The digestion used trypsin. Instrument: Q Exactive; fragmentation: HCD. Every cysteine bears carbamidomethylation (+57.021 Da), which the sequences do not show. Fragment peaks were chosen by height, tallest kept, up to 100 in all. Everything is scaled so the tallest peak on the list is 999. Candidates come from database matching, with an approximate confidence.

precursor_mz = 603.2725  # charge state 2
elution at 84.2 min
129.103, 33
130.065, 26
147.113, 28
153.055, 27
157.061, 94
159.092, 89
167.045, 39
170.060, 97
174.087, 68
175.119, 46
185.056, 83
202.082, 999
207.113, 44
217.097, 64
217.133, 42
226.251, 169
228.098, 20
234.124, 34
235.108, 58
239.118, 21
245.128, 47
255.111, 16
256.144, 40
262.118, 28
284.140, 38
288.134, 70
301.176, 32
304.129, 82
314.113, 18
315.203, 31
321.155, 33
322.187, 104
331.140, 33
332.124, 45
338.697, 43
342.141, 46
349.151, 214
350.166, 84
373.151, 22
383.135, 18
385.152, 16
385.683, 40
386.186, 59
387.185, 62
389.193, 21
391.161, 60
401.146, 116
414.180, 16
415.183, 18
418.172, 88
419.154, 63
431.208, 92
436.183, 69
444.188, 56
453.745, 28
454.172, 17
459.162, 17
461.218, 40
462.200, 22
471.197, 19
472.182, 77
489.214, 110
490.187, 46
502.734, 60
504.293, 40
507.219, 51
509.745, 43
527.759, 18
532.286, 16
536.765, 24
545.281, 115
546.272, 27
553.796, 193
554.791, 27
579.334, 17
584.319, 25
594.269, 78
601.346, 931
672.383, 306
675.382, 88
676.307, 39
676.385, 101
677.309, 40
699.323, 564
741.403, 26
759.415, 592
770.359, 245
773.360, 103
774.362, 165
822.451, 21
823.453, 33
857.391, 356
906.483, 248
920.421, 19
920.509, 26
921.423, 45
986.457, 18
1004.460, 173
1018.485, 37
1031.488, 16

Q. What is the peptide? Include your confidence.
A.
* SNFSAPLS(ph)FR | very high, 99%

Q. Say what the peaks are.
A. 202.082 b2; 601.346 y5-H3PO4; 759.415 y7-H3PO4; 699.323 y5; 857.391 y7; 672.383 y6-H3PO4; 906.483 y8-H3PO4; 770.359 y6; 349.151 b3; 1004.460 y8; 489.214 b5-H2O; 322.187 y2; 418.172 b4-H2O; 350.166 y5(2+); 185.056 b2-NH3; 594.269 parent-H2O(2+); 436.183 b4; 174.087 a2; 217.097 internal FS-H2O; 419.154 b4-NH3; 502.734 y8(2+); 235.108 internal FS; 507.219 b5; 175.119 y1; 332.124 b3-NH3; 207.113 internal FS-CO; 504.293 y4-H3PO4; 385.683 y6(2+); 234.124 internal NF-CO; 331.140 b3-H2O; 321.155 a3; 301.176 y5-H3PO4(2+); 453.745 y8-H3PO4(2+); 262.118 internal NF; 986.457 y8-H2O

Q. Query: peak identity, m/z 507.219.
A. Identity of m/z 507.219: b5 - the first 5 residues (SNFSA), charge 1+.

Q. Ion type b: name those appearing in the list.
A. b2, b3, b4 and b5.

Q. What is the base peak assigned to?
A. It is b2 at m/z 202.082: the first 2 residues (SN), charge 1+.